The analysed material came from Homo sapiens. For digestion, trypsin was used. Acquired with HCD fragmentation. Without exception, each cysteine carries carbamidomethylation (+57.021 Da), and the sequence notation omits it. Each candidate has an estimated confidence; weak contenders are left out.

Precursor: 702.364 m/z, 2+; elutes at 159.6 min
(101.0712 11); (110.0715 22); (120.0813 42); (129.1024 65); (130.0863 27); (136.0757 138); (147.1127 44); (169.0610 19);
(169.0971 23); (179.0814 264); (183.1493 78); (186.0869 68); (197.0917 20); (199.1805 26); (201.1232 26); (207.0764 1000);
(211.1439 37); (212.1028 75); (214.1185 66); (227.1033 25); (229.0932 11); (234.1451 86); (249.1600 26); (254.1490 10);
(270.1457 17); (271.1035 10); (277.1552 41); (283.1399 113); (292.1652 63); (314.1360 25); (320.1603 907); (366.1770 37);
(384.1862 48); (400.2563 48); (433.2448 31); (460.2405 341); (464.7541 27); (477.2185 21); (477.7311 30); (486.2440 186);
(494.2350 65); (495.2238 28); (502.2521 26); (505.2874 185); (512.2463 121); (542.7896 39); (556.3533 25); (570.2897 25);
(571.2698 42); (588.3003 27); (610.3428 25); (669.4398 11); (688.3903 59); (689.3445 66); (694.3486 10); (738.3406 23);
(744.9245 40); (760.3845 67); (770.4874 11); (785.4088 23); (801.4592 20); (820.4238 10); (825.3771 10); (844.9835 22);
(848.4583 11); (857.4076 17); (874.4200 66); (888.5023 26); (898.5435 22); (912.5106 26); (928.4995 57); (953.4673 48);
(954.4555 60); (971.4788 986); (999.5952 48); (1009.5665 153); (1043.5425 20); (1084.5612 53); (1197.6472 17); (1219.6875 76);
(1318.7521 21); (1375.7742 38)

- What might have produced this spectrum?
  (+43.01)-YLIPNATQPESK
How sure: 99%
Also possible: none close

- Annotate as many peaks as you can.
  207.0764 b1 | 971.4788 y9 | 320.1603 b2 | 460.2405 y4 | 179.0814 a1 | 486.2440 y9^2 | 136.0757 imm(Y) | 512.2463 internal PNATQ | 283.1399 internal PNA | 234.1451 y2 | 183.1493 internal IP-CO | 212.1028 internal PN | 186.0869 internal NA | 760.3845 y7 | 874.4200 y8 | 689.3445 y6 | 129.1024 y1-H2O | 292.1652 a2 | 954.4555 y9-NH3 | 1084.5612 y10 | 384.1862 internal PNAT | 953.4673 y9-H2O | 147.1127 y1 | 571.2698 y5-NH3 | 542.7896 y10^2 | 211.1439 internal IP | 433.2448 b3 | 477.7311 y9-NH3^2 | 130.0863 y1-NH3 | 588.3003 y5 | 314.1360 internal PES | 227.1033 internal PE | 570.2897 y5-H2O | 1197.6472 y11 | 857.4076 y8-NH3 | 101.0712 imm(Q)